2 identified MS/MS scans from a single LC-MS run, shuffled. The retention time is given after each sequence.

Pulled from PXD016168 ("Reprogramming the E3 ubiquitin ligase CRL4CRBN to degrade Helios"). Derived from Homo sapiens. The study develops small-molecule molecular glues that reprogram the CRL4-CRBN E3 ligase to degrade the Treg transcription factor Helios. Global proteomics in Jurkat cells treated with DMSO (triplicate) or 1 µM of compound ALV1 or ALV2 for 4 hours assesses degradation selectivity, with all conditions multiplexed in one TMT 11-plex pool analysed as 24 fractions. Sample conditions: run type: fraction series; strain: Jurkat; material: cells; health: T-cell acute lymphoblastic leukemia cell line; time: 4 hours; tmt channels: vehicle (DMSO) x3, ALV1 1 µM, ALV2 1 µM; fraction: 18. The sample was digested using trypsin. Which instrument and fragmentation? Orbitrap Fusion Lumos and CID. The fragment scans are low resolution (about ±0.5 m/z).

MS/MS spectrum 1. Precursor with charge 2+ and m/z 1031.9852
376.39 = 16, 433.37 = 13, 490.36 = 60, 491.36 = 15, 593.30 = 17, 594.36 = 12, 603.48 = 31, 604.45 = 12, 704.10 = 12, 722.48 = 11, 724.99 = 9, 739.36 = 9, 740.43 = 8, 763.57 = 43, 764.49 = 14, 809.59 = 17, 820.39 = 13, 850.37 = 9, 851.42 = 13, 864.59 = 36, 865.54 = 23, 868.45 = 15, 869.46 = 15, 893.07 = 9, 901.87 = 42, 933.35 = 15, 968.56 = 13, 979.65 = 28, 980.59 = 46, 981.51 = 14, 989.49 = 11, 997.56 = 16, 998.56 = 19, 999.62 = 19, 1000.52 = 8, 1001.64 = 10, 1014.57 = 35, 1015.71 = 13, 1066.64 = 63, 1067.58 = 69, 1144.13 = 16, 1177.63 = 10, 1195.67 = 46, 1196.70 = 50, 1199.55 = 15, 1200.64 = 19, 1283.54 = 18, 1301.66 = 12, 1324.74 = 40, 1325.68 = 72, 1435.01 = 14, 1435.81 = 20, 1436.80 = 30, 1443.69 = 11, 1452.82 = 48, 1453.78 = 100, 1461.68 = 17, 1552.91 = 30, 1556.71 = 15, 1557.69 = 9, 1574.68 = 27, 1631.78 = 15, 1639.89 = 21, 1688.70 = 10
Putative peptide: FNYSVQEESDTC[Carbamidomethyl]LGGK[TMT6plex]
Match probability: 0.99
Fragment annotation: 376.39 is y1, 433.37 is y2, 490.36 is y3, 491.36 is y3 isotope, 593.30 is b5-H2O, 603.48 is y4, 604.45 is y4 isotope, 722.48 is b6-NH3, 739.36 is b6, 763.57 is y5, 764.49 is y5 isotope, 850.37 is b7-H2O, 851.42 is b7-NH3, 864.59 is y6, 865.54 is y6 isotope, 868.45 is b7, 901.87 is y14++, 979.65 is y7, 997.56 is b8, 1066.64 is y8, 1177.63 is y9-H2O, 1195.67 is y9, 1199.55 is b10, 1283.54 is b11-NH3, 1324.74 is y10, 1443.69 is b12-NH3, 1452.82 is y11, 1556.71 is b13-NH3, 1557.69 is b13-NH3 isotope
RT: 71.6 min

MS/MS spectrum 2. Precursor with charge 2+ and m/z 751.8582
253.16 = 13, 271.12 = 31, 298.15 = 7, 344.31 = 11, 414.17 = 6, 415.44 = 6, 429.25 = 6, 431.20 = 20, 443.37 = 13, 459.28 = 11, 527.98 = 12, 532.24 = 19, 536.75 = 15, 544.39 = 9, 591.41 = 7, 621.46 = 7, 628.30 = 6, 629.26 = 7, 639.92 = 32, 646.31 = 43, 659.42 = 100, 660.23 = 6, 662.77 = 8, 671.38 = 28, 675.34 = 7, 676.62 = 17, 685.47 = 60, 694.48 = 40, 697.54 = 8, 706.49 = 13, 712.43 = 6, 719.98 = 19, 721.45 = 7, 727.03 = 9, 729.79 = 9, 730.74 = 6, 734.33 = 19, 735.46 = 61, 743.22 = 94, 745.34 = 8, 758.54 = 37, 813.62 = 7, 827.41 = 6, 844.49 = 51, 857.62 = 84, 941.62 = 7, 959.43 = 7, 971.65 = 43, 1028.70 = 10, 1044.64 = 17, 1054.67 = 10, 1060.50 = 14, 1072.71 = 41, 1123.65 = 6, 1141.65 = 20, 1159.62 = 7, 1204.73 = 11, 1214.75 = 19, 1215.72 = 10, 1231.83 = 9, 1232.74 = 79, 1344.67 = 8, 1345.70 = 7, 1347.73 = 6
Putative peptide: [TMT6plex]-NVTDVVNTC[Carbamidomethyl]HD
Match probability: 0.99
Fragment annotation: 253.16 is y2-H2O, 271.12 is y2, 344.31 is b1, 415.44 is a2, 431.20 is y3, 443.37 is b2, 532.24 is y4, 544.39 is b3, 628.30 is y5-H2O, 629.26 is y5-NH3, 646.31 is y5, 659.42 is b4, 660.23 is b4 isotope, 685.47 is b10++, 743.22 is p-H2O++, 745.34 is y6, 758.54 is b5, 827.41 is y7-NH3, 844.49 is y7, 857.62 is b6, 959.43 is y8, 971.65 is b7, 1044.64 is a8, 1054.67 is b8-H2O, 1060.50 is y9, 1072.71 is b8, 1141.65 is y10-H2O, 1159.62 is y10, 1204.73 is a9, 1214.75 is b9-H2O, 1232.74 is b9
RT: 37.9 min